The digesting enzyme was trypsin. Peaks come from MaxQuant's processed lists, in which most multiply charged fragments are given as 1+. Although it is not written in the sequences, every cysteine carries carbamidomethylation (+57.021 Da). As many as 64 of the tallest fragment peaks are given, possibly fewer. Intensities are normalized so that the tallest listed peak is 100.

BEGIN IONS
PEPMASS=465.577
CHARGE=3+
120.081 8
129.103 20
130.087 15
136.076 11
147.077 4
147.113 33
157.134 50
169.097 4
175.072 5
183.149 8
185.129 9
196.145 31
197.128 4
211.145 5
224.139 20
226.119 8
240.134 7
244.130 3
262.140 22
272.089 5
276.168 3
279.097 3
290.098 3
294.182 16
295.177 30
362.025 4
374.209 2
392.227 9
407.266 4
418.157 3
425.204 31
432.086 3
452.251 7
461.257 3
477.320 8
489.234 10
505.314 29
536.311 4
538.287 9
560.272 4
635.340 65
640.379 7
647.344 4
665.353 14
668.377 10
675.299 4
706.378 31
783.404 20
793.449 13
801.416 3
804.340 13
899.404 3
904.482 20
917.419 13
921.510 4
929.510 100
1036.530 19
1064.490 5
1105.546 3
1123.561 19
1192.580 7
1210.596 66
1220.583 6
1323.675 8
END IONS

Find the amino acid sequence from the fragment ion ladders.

With a charge of 3+, the precursor at m/z 465.577 amounts to 1393.709 Da as a neutral molecule.

Start at 19.018 (water plus a proton) and follow the y series from the C-terminus:
y1 147.113: +128.095 = K
y2 294.182: +147.069 = F
y3 407.266: +113.084 = L/I
y4 536.311: +129.045 = E
y5 665.353: +129.042 = E
y6 793.449: +128.096 = K
y7 921.510: +128.061 = Q
y8 1036.530: +115.020 = D
y9 1123.561: +87.031 = S
y10 1210.596: +87.035 = S
y11 1323.675: +113.079 = L/I
Mass difference, last y ion to MH+: 71.04 = A

The matched peptide reads ALSSDQKEEIFK and has a calculated mass of 1393.709 Da. The ladders do not distinguish L from I.

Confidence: confident, 99%
Explained peaks:
- F immonium, 120.081
- y1-H2O+, 129.103
- y1-NH3+, 130.087
- y1+, 147.113
- a2+, 157.134
- b2+, 185.129
- SSD-H2O internal, 272.089
- SSD internal, 290.098
- y2+, 294.182
- y3+, 407.266
- SSDQ internal, 418.157
- y7-H2O++, 452.251
- y7++, 461.257
- y4+, 536.311
- y5-H2O+, 647.344
- y5+, 665.353
- y6+, 793.449
- y7-NH3+, 904.482
- y7+, 921.510
- y8+, 1036.530
- y9-H2O+, 1105.546
- y9+, 1123.561
- y10-H2O+, 1192.580
- y10+, 1210.596
- y11+, 1323.675